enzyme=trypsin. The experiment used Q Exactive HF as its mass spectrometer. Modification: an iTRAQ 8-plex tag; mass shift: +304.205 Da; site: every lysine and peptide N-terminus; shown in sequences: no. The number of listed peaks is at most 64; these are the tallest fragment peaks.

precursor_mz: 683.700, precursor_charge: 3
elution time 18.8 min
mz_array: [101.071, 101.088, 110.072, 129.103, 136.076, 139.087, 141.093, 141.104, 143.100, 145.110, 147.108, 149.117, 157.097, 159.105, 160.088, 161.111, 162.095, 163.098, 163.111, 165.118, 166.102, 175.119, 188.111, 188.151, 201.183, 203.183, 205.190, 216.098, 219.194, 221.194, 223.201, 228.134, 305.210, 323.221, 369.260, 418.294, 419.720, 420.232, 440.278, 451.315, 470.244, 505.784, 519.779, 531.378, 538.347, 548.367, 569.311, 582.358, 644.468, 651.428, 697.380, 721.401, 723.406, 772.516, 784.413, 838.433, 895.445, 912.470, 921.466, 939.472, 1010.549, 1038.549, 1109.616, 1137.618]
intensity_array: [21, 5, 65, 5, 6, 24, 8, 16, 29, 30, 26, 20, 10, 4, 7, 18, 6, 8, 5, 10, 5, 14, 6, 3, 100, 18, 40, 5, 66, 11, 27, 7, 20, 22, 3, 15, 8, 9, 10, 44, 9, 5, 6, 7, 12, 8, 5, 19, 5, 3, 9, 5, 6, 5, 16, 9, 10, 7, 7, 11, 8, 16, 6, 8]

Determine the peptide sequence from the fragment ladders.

With a charge of 3+, the precursor at m/z 683.700 amounts to 2048.078 Da as a neutral molecule.

The y series goes from the C-terminus, and its starting value is water plus a proton (19.018):
y1 451.315: +432.297 = K(+304.21)
y2 582.358: +131.043 = M
y3 697.380: +115.022 = D
y4 784.413: +87.033 = S
y5 912.470: +128.057 = Q
The last y ion falls 1136.62 short of MH+, which corresponds to unidentified residues

b series | from N-terminus | start H+ (1.007):
b ion 723.406: +722.399 = unidentified residues
b ion 838.433: +115.027 = D
b ion 939.472: +101.039 = T
b ion 1038.549: +99.077 = V
b ion 1137.618: +99.069 = V

Together the steps give [722.399]DTVVQSDMK, with each open stretch written as its mass.

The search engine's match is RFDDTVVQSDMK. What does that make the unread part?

The gap of 722.399 is [+304.2054]-RFD, calculated 722.402.
Total: 2048.082 Da calculated, 2048.078 Da from the precursor.

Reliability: very high
Peak annotations: {"y1": 451.315, "imm Q": 101.071, "cleaved tag": 305.210, "y2": 582.358, "y4": 784.413, "b6": 1038.549, "b5": 939.472, "y5-NH3": 895.445, "b4": 838.433, "y3": 697.380, "b5^2": 470.244, "a6": 1010.549, "b7": 1137.618, "b4^2": 419.720, "y5": 912.470, "b5-H2O": 921.466, "b3": 723.406, "b6^2": 519.779, "a7": 1109.616, "b7^2": 569.311}